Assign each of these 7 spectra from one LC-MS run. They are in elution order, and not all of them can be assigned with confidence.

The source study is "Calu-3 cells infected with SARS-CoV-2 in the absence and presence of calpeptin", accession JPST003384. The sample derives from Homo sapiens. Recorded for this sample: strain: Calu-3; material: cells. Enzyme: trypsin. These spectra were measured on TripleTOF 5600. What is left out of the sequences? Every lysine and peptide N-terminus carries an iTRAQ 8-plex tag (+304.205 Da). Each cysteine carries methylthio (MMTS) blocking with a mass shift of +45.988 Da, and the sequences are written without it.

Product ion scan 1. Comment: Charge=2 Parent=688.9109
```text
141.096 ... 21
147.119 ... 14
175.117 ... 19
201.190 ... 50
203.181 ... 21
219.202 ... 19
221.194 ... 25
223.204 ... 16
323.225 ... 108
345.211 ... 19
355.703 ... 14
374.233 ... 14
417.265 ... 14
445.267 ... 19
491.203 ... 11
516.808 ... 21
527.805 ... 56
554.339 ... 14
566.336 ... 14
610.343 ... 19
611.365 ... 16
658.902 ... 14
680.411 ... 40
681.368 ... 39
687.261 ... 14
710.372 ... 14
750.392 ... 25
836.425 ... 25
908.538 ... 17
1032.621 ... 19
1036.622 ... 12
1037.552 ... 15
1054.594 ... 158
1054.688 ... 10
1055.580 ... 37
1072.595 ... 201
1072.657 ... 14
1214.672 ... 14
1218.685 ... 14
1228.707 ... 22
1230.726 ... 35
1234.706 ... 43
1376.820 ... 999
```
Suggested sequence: unidentified

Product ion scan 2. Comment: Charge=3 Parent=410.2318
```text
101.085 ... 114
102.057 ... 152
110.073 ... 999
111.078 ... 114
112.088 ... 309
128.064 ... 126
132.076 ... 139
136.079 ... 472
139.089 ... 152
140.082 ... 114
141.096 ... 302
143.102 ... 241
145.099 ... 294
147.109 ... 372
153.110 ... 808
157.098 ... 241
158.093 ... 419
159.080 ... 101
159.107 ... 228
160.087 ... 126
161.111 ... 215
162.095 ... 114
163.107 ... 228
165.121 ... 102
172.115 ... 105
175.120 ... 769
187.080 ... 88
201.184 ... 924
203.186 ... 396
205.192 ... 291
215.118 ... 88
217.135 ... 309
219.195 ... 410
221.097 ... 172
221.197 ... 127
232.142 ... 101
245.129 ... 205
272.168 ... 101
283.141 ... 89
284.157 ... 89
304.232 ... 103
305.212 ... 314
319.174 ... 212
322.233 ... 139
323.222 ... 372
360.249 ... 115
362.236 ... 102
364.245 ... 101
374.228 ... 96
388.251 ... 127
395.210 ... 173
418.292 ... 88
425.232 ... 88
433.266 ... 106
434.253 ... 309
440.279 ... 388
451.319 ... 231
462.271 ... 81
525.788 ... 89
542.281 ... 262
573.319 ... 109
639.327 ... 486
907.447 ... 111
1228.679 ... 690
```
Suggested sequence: ERPFYGR (90%)
Mods: only the fixed ones | Elemental formula: C49[13C]7H85N16[15N]O14 | Mass error: +5.6 ppm | Share of listed intensity explained: 29% | Bond coverage: 6 of 6 | Order taken from the database: none
Annotation: immonium R-NH3 112.09, immonium Y 136.08, y1-NH3 158.09, y1 175.12, y2-NH3 215.12, y2 232.14, cleaved tag 305.21, y3 395.21, b1 434.25, y4 542.28, b2-NH3 573.32, y5 639.33, precursor 1228.68

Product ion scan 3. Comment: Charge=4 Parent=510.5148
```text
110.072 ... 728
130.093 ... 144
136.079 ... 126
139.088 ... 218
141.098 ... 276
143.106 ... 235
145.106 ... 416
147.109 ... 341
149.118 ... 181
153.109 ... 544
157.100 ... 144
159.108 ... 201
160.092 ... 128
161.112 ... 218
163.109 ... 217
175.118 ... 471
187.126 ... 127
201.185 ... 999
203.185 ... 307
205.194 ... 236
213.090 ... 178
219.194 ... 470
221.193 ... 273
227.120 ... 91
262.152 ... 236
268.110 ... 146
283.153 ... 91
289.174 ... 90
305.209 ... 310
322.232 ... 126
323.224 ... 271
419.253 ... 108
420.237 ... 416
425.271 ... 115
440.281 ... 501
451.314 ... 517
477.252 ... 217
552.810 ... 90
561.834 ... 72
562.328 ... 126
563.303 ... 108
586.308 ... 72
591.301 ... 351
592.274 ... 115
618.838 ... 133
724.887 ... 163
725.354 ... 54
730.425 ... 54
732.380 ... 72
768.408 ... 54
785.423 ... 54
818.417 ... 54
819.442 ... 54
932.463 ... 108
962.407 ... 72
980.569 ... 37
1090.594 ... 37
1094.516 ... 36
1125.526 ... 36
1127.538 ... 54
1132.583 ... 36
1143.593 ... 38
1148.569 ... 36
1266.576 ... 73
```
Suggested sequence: none found

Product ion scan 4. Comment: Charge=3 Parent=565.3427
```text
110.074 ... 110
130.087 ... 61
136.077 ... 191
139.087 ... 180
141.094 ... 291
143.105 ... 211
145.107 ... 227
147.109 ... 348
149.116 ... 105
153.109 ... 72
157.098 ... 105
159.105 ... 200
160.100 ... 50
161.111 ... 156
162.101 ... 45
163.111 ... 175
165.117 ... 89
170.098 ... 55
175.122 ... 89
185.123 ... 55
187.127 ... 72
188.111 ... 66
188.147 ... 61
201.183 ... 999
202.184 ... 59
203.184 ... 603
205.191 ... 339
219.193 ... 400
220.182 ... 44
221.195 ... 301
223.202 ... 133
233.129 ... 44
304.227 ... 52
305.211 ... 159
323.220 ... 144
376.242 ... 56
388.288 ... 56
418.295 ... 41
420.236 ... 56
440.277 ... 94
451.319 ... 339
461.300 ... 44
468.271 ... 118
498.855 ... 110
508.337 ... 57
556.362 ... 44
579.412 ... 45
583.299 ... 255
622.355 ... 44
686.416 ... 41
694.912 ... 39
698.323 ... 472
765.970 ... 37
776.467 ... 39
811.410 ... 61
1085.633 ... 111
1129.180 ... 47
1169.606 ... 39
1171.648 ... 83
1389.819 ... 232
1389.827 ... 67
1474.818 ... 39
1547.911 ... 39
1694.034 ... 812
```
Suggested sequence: not identified

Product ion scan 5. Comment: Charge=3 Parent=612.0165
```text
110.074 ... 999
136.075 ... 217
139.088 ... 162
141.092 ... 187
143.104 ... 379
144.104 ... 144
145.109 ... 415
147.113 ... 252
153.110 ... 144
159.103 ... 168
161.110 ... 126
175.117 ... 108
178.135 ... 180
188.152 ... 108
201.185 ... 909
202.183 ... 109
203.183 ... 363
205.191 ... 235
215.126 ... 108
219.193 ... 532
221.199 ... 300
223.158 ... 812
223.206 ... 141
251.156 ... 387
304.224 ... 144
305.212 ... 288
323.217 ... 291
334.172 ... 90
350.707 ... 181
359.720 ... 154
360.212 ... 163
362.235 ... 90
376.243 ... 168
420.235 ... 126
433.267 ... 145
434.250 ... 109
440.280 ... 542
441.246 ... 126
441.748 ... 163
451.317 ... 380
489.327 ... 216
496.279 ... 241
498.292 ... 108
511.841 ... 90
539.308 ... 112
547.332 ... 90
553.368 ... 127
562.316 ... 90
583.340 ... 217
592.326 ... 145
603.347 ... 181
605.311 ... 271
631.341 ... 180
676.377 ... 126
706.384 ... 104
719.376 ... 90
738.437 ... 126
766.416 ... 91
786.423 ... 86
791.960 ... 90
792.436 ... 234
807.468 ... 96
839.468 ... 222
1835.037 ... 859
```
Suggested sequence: ALRDEYIMSK (30%)
Annotation: immonium Y 136.08, cleaved tag 305.21, b3^2 323.22, b1 376.24, y1 451.32, b2 489.33, b7^2 583.34

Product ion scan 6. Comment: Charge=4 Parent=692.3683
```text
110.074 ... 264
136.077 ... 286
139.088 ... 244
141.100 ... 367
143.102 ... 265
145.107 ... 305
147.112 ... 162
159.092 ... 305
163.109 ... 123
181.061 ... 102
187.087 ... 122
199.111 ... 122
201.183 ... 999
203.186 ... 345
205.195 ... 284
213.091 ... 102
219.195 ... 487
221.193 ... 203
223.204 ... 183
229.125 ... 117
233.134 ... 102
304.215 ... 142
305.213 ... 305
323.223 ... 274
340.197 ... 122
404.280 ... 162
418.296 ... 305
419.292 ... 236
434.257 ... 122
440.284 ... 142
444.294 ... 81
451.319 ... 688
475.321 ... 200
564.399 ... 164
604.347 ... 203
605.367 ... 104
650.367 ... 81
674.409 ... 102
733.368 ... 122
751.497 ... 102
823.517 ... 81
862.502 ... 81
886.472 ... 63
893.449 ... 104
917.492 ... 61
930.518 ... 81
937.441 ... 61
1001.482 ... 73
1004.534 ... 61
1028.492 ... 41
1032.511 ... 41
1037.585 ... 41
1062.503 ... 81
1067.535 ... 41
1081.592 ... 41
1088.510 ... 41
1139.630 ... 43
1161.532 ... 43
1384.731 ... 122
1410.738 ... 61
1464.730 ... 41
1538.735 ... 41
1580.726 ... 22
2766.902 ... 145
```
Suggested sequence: unidentified

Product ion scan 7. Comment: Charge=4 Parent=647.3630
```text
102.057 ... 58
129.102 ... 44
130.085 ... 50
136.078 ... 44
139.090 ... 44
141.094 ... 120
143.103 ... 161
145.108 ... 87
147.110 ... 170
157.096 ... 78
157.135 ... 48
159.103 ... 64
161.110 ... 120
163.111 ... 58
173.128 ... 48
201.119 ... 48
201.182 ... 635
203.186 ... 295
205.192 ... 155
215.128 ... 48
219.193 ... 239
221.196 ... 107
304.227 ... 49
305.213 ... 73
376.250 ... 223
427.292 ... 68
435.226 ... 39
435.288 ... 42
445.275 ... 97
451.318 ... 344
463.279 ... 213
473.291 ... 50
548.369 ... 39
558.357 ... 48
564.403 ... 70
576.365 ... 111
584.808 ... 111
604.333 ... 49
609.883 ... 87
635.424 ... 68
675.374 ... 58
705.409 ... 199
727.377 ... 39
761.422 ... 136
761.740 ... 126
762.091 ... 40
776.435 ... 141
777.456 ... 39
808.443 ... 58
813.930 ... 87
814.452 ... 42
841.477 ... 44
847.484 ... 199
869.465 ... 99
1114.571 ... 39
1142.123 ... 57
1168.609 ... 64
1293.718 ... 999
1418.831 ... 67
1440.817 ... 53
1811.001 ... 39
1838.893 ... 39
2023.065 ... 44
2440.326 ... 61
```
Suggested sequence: MAAYLQWRRFVFFDK (25%)
Annotation: immonium Y 136.08, cleaved tag 305.21, y1 451.32, b10^2 814.45, b7 1168.61, precursor^2 1293.72, y8 1418.83